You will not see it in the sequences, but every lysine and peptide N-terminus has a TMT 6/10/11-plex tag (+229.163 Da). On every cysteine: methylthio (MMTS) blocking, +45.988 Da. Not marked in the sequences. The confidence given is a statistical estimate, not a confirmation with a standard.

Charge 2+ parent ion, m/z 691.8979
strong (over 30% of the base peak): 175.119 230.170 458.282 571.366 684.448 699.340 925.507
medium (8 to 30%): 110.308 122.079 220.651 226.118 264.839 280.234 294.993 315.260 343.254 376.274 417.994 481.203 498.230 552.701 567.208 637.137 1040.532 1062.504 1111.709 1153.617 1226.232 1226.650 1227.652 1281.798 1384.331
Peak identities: {"y1": 175.119, "y6": 699.340, "y8": 925.507, "y9": 1040.532, "b1": 343.254, "b2": 458.282, "b3": 571.366, "b4": 684.448, "y4-NH3": 498.230, "a1": 315.260, "int. PQ": 226.118, "whole tag": 230.170}
Peptide matches:
  IDIIPSPQDR, 50%
  LDIIPSPQDR, 50%
The I/L forms fit the peaks equally well.
Measured neutral mass: 1381.781 Da

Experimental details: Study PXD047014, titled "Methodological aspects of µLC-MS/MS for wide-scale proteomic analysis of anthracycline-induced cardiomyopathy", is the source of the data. Species sampled: Oryctolagus cuniculus. Experimental condition: strain: New Zealand White; material: left ventricular myocardium; tmt channels: daunorubicin-treated and saline control, 3 animals each. Proteolysis: trypsin. Data were collected with HCD fragmentation on Q Exactive.